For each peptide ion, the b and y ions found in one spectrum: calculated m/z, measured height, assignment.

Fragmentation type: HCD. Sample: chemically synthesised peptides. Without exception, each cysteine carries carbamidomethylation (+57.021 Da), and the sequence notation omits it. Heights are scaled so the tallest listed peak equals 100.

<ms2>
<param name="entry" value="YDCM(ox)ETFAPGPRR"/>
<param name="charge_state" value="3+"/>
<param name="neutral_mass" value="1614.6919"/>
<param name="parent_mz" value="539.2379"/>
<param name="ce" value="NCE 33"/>
<Mz>175.12 279.10 291.68 327.20 400.73 428.27 439.13 451.25 485.29 515.78 582.35 589.29 653.38 669.31 726.82 800.45 901.50</Mz>
<intensity>17 29 26 17 24 3 14 67 3 100 18 57 6 81 82 3 1</intensity>
<ann>"y1" "b2" "y5++" "y6++" "y7++" "y3" "b3" "y8++" "y4" "y9++" "y5" "y10++" "y6" "y11++" "y12++" "y7" "y8"</ann>
</ms2>

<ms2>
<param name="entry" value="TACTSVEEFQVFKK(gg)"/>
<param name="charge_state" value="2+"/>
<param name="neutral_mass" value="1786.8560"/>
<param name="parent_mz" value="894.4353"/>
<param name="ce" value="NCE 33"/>
<Mz>173.09 261.16 333.12 389.25 536.32 620.27 635.39 763.45 878.36 910.51 1039.56 1168.60 1267.67 1354.70 1455.75</Mz>
<intensity>29 69 28 92 100 4 46 20 7 37 35 59 26 34 22</intensity>
<ann>"b2" "y1" "b3" "y2" "y3" "b6" "y4" "y5" "b8" "y6" "y7" "y8" "y9" "y10" "y11"</ann>
</ms2>

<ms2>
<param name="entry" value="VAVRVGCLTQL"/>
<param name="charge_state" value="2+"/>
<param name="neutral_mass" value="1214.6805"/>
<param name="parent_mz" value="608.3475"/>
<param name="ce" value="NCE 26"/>
<Mz>171.11 260.16 361.21 426.28 428.25 478.77 525.35 542.80 742.40 855.49 956.53 1084.59</Mz>
<intensity>19 36 18 24 19 32 23 11 24 77 100 16</intensity>
<ann>"b2" "y2" "y3" "b4" "b8++" "b9++" "b5" "b10++" "b7" "b8" "b9" "b10"</ann>
</ms2>

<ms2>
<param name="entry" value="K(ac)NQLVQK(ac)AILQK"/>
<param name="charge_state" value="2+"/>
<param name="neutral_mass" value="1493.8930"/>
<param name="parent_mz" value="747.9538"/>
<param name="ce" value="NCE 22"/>
<Mz>147.11 275.17 285.16 388.26 413.21 497.79 501.34 526.30 554.33 572.38 605.88 610.87 625.37 662.90 674.90 742.48 753.43 870.54 923.53 969.61 994.57 1082.69 1107.65 1210.75 1220.74 1324.79 1348.79</Mz>
<intensity>19 37 50 90 40 10 34 53 13 37 13 9 55 5 2 34 16 100 20 81 26 48 54 48 29 8 15</intensity>
<ann>"y1" "y2" "b2" "y3" "b3" "b8++" "y4" "b4" "b9++" "y5" "y10++" "b10++" "b5" "y11++" "b11++" "y6" "b6" "y7" "b7" "y8" "b8" "y9" "b9" "y10" "b10" "y11" "b11"</ann>
</ms2>